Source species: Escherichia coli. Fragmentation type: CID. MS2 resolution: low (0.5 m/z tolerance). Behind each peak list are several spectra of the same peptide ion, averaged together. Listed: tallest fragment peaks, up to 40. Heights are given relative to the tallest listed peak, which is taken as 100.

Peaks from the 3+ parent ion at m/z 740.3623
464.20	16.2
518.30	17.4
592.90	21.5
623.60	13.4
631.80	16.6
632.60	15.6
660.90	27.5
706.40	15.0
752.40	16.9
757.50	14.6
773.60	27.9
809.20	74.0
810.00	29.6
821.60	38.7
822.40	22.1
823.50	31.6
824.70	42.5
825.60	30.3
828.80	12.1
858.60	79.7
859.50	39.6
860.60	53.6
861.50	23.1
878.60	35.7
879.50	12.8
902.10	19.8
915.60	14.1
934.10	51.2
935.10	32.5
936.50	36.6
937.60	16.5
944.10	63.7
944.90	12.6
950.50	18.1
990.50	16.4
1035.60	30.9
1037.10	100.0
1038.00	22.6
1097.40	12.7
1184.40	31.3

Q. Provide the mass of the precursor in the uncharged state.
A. Computed: 2218.065 Da. Method: (m/z − 1.00728) × 3.

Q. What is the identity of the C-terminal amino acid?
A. Lysine (K)

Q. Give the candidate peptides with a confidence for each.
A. HPAVIYAALVSM(ox)EDELMGEK
Assignment confidence: 99%

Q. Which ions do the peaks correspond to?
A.
464.20  y4
706.40  y6
950.50  y8
1097.40  y9
1184.40  y10
592.90  y10++
752.40  b7
823.50  b8
936.50  b9
1035.60  b10
757.50  b14++
878.60  b16++
944.10  b17++
1037.10  b19++
518.30  b5 or b10++
937.60  b9 iso1